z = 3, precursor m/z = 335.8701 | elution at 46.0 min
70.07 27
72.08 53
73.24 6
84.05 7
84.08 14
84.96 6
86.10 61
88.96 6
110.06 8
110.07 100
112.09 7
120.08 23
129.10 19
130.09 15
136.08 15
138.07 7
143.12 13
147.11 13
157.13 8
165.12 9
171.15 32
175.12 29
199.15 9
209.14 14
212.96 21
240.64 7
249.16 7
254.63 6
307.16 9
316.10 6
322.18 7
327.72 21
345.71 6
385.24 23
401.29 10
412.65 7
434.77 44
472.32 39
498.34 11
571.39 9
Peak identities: 110.07 [imm H] | 86.10 [imm L/I] | 72.08 [imm V] | 434.77 [y7^2] | 175.12 [y1] | 70.07 [imm P] | 385.24 [y6^2] | 327.72 [y5^2] | 209.14 [a2] | 498.34 [y4] | 401.29 [y3] | 110.06 [b2-H2O^2] | 112.09 [imm R-NH3] | 254.63 [b4^2]
Candidate sequences: {"HVDRPILR": 0.99}
Mods: none
Theoretical neutral mass: 1004.5879 Da
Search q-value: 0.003
Taxon: Bos taurus
Measured neutral mass: 1004.588 Da
Peptide ends: one end was not made by the enzyme

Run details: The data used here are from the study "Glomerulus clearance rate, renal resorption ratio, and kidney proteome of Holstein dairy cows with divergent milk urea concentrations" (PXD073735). Derived from Bos taurus. Sample conditions: strain: German Holstein; material: kidney cortex and medulla; medium: total mixed ration, 15% crude protein. Digestion: trypsin. Measurements were performed with Q Exactive HF as the instrument.